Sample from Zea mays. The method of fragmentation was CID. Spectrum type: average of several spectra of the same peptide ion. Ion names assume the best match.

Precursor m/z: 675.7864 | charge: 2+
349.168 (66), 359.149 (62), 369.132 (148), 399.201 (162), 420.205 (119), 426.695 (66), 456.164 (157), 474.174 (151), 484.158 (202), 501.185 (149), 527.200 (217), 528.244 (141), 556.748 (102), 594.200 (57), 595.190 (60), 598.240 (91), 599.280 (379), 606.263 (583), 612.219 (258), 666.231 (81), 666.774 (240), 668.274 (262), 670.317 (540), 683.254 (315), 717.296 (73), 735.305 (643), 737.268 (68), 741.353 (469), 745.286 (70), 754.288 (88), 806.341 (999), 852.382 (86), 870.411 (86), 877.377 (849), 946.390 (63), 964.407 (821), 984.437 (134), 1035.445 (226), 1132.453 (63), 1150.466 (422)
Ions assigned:
349.168 y3 +DSK
420.205 y4 +A
606.263 y6 +GE
735.305 y7 +E
806.341 y8 +A
877.377 y9 +A
964.407 y10 +S
1035.445 y11 +A
1150.466 y12 +D
474.174 b5
745.286 b8 +AAE
717.296 y7-H2O
359.149 y7-H2O²⁺
946.390 y10-H2O
1132.453 y12-H2O
369.132 b4-H2O
456.164 b5-H2O
527.200 b6-H2O
598.240 b7-H2O
666.774 p-H2O²⁺
Possible sequences:
* AEDASAAEGEADSK: 99%
Elemental formula: C52H83N15O27; Monoisotopic mass: 1349.5583 Da; Bond coverage: 9 of 13; Order taken from the database: A1-E2, G9-E10, D12-K14